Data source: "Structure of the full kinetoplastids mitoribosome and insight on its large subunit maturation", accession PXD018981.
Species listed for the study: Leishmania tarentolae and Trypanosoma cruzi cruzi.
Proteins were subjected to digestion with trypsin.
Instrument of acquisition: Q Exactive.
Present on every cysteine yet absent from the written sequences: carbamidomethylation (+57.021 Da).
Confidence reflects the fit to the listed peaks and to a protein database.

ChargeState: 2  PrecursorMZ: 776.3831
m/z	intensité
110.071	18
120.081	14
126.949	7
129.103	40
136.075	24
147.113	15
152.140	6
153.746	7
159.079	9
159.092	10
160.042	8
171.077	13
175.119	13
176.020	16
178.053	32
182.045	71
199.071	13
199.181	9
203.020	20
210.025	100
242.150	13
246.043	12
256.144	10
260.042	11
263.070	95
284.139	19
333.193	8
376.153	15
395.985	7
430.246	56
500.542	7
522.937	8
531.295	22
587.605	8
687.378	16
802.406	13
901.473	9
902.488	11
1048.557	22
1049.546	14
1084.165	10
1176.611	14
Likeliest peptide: DM(+15.99)LQFVDGVTPWK
Confidence: 0.99
Not ruled out: nothing close
Mods: oxidation on M2
Calculated mass: 1550.7439 Da
Precursor error: +5.0 ppm
Share of listed intensity explained: 43%
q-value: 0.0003
Protein: Uncharacterized protein (LtaPh_2719700, A0A640KKQ5)
Residues: 1166-1178
Protein's organism: Leishmania tarentolae
Order taken from the database: D1-M2, G8-V9
Fragment assignments: 147.11 y1; 333.19 y2; 430.25 y3; 531.30 y4; 687.38 y6; 802.41 y7; 901.47 y8; 1048.56 y9; 1176.61 y10; 263.07 b2; 376.15 b3; 129.10 y1-H2O; 199.07 b2-CH4SO; 120.08 imm. F; 159.09 imm. W